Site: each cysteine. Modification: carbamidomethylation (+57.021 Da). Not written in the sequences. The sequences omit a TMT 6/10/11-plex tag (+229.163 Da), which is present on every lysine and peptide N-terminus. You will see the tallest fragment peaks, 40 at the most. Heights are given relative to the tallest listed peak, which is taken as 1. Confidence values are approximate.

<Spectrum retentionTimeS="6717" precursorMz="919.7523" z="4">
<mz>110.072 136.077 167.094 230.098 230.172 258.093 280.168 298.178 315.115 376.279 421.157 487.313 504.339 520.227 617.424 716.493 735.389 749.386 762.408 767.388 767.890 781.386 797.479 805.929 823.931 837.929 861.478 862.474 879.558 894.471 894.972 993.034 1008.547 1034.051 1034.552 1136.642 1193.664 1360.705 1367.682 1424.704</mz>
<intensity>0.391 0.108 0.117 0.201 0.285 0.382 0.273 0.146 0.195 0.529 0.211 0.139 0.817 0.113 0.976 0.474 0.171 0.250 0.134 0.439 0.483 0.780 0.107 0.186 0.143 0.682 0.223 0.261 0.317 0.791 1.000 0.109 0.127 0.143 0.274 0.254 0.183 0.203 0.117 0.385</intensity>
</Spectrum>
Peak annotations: H immonium (110.072); Y immonium (136.077); internal PC-CO (230.098); intact tag (230.172); internal PC (258.093); internal PVT-H2O (280.168); internal PVT (298.178); internal GPC (315.115); y1 (376.279); internal PCY (421.157); y2-NH3 (487.313); y2 (504.339); internal PCYV (520.227); y3 (617.424); y4 (716.493); b5 (762.408); b12^2 (781.386); b6-CH4SO (797.479); b13^2 (837.929); b6 (861.478); y5 (879.558); b14^2 (894.471); b14^2 13C (894.972); b7 (1008.547); b17-H2O^2 (1034.051); b17-NH3^2 (1034.552); y7 (1136.642); y8 (1193.664); b11-CH4SO (1360.705); b10 (1367.682); b11 (1424.704)
ID: VGM[+15.9949]TQVFTEEGHLIPVTVVEAGPCYVIQK
ID confidence: high
PTMs: oxidation on M3; Calculated mass: 3674.9458 Da; Share of listed intensity explained: 84%; Bonds covered: 15 of 28; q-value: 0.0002; Source protein: Large ribosomal subunit protein uL3 (rplC, Q250N2); Taxon: Desulfitobacterium hafniense

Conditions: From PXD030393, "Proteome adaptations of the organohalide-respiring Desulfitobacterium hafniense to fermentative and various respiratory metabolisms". Sample from Desulfitobacterium hafniense DCB-2. Sample details: strain: DCB-2; material: cells; extract: OFF-Gel peptide fraction; fraction: 02. For digestion, trypsin was used. Run on Orbitrap Fusion Lumos, fragmented with HCD.